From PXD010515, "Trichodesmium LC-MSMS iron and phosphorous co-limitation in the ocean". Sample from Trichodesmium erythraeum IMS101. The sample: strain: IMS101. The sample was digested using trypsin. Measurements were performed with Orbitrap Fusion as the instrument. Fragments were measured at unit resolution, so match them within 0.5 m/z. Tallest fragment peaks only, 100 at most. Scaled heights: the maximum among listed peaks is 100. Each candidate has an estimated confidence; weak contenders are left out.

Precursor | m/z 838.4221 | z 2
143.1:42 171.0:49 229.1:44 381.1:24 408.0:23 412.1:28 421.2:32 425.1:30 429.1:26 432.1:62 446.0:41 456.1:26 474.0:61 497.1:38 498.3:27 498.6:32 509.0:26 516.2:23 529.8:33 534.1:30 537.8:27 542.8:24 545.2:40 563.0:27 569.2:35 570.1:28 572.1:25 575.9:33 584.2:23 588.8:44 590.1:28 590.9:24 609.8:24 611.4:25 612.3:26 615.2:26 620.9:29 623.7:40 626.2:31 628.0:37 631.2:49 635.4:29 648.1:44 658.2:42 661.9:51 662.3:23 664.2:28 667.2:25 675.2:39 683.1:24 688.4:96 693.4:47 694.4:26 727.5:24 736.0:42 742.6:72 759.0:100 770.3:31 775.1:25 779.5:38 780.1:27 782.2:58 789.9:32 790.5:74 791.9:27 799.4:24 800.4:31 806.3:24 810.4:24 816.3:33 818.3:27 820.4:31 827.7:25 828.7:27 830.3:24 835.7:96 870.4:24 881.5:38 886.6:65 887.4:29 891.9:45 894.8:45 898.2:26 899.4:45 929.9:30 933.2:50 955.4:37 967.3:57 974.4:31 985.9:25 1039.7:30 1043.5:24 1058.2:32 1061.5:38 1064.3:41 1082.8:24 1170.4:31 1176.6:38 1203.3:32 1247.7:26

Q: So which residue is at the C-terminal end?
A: Lysine, K.

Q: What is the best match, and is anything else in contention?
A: AVEEADSSQTLIDAVK
Probability: 99%

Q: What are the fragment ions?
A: 432.1: y4, 545.2: y5, 658.2: y6, 974.4: y9, 1061.5: y10, 1176.6: y11, 588.8: y11 2+, 1247.7: y12, 171.0: b2, 429.1: b4, 615.2: b6, 870.4: y8-NH3, 1043.5: y10-H2O, 143.1: a2

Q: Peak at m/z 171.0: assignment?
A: m/z 171.0 is assigned as b2, that is, the first 2 residues (AV), charge 1+.

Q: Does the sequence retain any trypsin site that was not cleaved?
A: No site was missed.